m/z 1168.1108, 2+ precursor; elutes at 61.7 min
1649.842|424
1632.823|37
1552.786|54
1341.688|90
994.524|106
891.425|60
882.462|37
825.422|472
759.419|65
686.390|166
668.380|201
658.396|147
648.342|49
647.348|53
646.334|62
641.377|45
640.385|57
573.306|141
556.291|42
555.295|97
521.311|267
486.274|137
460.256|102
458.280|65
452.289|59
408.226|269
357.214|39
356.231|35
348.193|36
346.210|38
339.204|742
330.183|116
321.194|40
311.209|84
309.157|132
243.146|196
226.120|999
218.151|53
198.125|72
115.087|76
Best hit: FSLPQLPPNPLEQDLWNQAK
How sure: 99%
Mods: none; Calculated monoisotopic mass: 2334.2008 Da; Error: +2.7 ppm; Cleavages seen: 10 of 19; Protein's organism: Homo sapiens; Order not shown by the fragments: F1-L3, P4-Q5, P8-N9, P10-D14, A19-K20
Peak identities:
1649.842|424 y14
1632.823|37 y14-NH3
1552.786|54 y13
1341.688|90 y11
994.524|106 ?
891.425|60 ?
882.462|37 ?
825.422|472 y14++
759.419|65 y6
686.390|166 b6
668.380|201 b6-H2O
658.396|147 a6
648.342|49 internal PPNPLE
647.348|53 ?
646.334|62 y5
641.377|45 ?
640.385|57 ?
573.306|141 b5
556.291|42 ?
555.295|97 b5-H2O
521.311|267 ?
486.274|137 ?
460.256|102 y4
458.280|65 ?
452.289|59 internal LPQL
408.226|269 ?
357.214|39 ?
356.231|35 ?
348.193|36 b3
346.210|38 y3
339.204|742 internal LPQ
330.183|116 b3-H2O
321.194|40 ?
311.209|84 ?
309.157|132 internal PPN
243.146|196 ?
226.120|999 ?
218.151|53 y2
198.125|72 ?
115.087|76 ?

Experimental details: Sample source (organism): Homo sapiens. Digested with trypsin. Fragmented by HCD.